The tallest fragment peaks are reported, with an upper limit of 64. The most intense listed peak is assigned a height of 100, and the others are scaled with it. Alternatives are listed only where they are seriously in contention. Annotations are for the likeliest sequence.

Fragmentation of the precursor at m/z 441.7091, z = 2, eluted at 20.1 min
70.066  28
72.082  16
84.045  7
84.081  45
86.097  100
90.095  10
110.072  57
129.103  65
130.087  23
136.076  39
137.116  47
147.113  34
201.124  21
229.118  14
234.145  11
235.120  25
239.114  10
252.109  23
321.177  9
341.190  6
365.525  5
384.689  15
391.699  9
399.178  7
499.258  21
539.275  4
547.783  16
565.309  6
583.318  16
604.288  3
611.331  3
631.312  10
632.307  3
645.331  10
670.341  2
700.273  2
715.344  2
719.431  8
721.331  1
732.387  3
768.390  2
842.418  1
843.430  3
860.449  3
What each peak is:
- y1, 147.113
- y2, 234.145
- y3, 321.177
- y5, 631.312
- y6(2+), 384.689
- b3, 252.109
- b4, 399.178
- y1-H2O, 129.103
- y1-NH3, 130.087
- immonium K-NH3, 84.081
- immonium H, 110.072
- immonium Y, 136.076
Likeliest peptide: GGHFYSSK
Estimated probability: 0.99
Theoretical neutral mass: 881.4032 Da; Precursor error: +0.5 ppm; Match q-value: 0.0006; Taxon: Mus musculus; Measured neutral mass: 881.404 Da; Residues the ladder does not order: none

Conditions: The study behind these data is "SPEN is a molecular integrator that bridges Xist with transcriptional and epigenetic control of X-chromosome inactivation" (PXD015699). The sample analysed here came from Mus musculus. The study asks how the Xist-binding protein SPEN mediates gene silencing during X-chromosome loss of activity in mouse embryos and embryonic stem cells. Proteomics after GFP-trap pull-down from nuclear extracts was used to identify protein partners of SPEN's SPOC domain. Sample details: material: nuclear extract; extract: GFP-trap immunoprecipitate. Digestion was done with trypsin. Data were collected with HCD fragmentation on Q Exactive HF-X.